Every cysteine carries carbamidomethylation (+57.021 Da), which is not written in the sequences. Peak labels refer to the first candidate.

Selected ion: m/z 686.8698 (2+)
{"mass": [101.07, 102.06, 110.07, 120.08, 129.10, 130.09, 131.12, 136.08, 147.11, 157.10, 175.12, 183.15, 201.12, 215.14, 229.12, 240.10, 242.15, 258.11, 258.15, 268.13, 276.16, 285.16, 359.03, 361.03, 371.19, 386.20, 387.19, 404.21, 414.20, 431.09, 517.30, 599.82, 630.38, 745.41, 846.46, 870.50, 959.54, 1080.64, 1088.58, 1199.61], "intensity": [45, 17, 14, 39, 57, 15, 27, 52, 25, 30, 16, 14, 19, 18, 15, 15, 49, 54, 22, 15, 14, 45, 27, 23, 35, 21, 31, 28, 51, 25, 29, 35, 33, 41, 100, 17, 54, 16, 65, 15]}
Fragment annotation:
101.07  immonium Q
102.06  immonium E
129.10  a(1)
130.09  y(1)-NH3
147.11  y(1)
157.10  b(1)
201.12  int(DL-CO)
215.14  int(LT)
229.12  int(DL)
240.10  int(QE-H2O)
242.15  int(LQ)
258.11  int(QE)
258.15  y(2)-H2O
268.13  b(2)-NH3
276.16  y(2)
285.16  b(2)
371.19  int(QEL)
386.20  a(3)
387.19  y(3)-NH3
404.21  y(3)
414.20  b(3)
517.30  y(4)
599.82  y(10)-H2O²⁺
630.38  y(5)
745.41  y(6)
846.46  y(7)
959.54  y(8)
1088.58  y(9)
1199.61  y(10)-NH3
Assignment: [Carbamyl]-LQELTDLLQEK
P(correct): 99%
Modified residues: carbamylation on the N-terminus; Theoretical neutral mass: 1371.7246 Da; Explained intensity: 79%; Bond coverage: 10 of 10; Observed mass: 1371.725 Da

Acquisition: The specimen is from Homo sapiens. Experimental condition: material: bladder tissue; method: LC-MS/MS, Q Exactive HF. The sample was digested using trypsin. The fragments were produced by HCD.